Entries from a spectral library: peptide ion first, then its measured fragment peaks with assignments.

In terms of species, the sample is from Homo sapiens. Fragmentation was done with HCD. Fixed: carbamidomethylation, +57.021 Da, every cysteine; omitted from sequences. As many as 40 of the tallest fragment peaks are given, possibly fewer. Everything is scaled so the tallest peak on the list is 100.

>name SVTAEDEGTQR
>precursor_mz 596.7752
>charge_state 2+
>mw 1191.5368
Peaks
159.113=100.0 a2
1006.443=42.9 y9
834.357=42.2 y7
187.108=37.1 b2
590.289=35.8 y5
705.315=34.5 y6
145.097=33.8 int. TA-CO
461.247=29.0 y4
905.393=28.8 y8
173.092=27.9 int. TA
270.145=15.5 b3-H2O
357.068=15.3
175.119=15.2 y1
173.128=14.7 int. VT-CO
129.102=14.5
287.007=11.6
288.156=11.1 b3
356.071=9.0
358.066=9.0
299.061=8.8
286.009=8.7
816.346=8.7 y7-H2O
169.098=8.4 b2-H2O
167.055=7.8
102.056=7.8 imm. E
201.123=6.9 int. VT
301.059=6.9
303.176=6.9 y2
114.092=6.8
239.095=6.7
355.069=6.5
572.277=6.3 y5-H2O
285.009=6.0
341.182=5.6 b4-H2O
279.903=5.3
144.011=5.0
201.088=5.0 int. AE
923.439=4.9
991.402=4.9
141.102=4.8
Est. probability: 99%

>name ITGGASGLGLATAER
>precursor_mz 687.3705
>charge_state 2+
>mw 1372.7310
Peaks
378.141=100.0
717.390=97.3 y7
574.262=85.4
974.528=74.0 y10
546.268=70.6
1159.608=68.1 y13
175.119=59.6 y1
887.495=50.7 y9
547.281=48.4 y5
216.098=42.8 int. TGG
187.144=41.5 a2
120.081=40.6
542.750=38.2
215.139=35.0 b2
750.452=31.7
287.135=30.4 y2-NH3
475.194=29.7
917.460=28.7
129.103=26.9
142.123=26.3
197.128=25.4 b2-H2O
830.474=22.8 y8
660.368=20.8 y6
169.133=20.7
434.714=20.6
832.378=19.9
604.323=19.6
159.077=19.6 int. TG
110.072=18.9
929.435=18.8
350.146=18.3
847.503=18.1
147.113=16.9
833.341=16.6
1102.584=15.5 y12
1260.654=15.4 y14
476.251=15.2 y4
465.220=14.9
1016.540=14.3
130.087=13.7
Est. probability: 99%

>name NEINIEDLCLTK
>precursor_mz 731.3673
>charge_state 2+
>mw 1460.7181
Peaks
244.093=100.0 b2
216.098=60.4 a2
226.082=39.0 b2-H2O
186.124=37.8
357.176=33.8 b3
1136.579=31.5
214.119=29.3
288.203=27.8
878.436=27.3 y7
102.055=23.9 imm. E
136.076=23.5
175.119=22.0
199.072=21.8
129.103=20.7 y1-H2O
120.081=19.7
521.273=19.5 y4
1105.557=18.6 y9
228.133=17.9 int. IN
147.113=17.8 y1
949.411=15.7
248.161=14.7 y2
157.061=14.3
749.384=14.1 y6
879.426=14.0
339.167=13.7 b3-H2O
472.206=13.5 int. NIED
298.140=12.0
991.507=11.9 y8
130.087=11.7 y1-NH3
634.360=11.7 y5
300.119=11.5
340.150=10.7 b3-NH3
717.388=10.5
233.128=10.4
852.450=10.2
181.061=10.2
200.140=9.7 int. IN-CO
169.098=9.1
761.432=8.8
201.123=8.7
Est. probability: 99%

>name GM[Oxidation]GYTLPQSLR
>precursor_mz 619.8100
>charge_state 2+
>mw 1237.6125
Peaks
600.347=100.0 y5
814.480=59.9 y7
1034.565=52.4 y9
896.498=40.8
228.134=29.4
124.040=22.2
713.432=21.0 y6
188.038=19.9
205.065=19.1 b2
591.370=18.9
262.086=16.2 b3
397.155=12.5
977.543=12.1 y8
587.818=9.4 parent-CH4SO(2+)
129.102=8.8
298.119=8.4
409.151=8.0
478.282=7.9
955.556=7.4
798.858=7.4
175.119=7.2 y1
141.066=7.1 b2-CH4SO
448.751=7.0
583.321=6.7 y5-NH3
700.372=6.2
110.072=5.3
375.236=3.9 y3
199.181=3.9
534.828=3.5
827.444=3.4
300.677=3.4 y5(2+)
427.160=3.4
136.076=3.3 imm. Y
211.107=3.2
770.460=3.0
226.118=3.0 int. PQ
742.353=2.8
198.087=2.8 b3-CH4SO
120.082=2.5
389.219=2.5
Est. probability: 90%

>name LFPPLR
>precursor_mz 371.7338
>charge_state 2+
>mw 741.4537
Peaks
482.308=100.0 y4
285.009=86.2
241.658=52.4 y4(2+)
355.069=50.8
233.165=47.0 a2
385.255=45.8 y3
120.081=42.0 imm. F
268.978=14.1
175.119=13.2 y1
266.998=8.2
464.298=6.8 y4-H2O
261.160=6.0 b2
326.205=5.8
465.284=5.8 y4-NH3
422.277=5.7
129.055=5.5
111.044=4.4
325.223=3.5
267.999=3.2
308.942=3.0
288.203=2.9 y2
183.149=2.8 int. PL-CO
368.230=2.7 y3-NH3
211.144=2.6 int. PL
193.131=2.5
255.145=2.4
308.197=2.2 int. PPL
367.247=2.0 y3-H2O
299.060=1.9
229.154=1.8
339.037=1.8
629.380=1.0 y5
Est. probability: 99%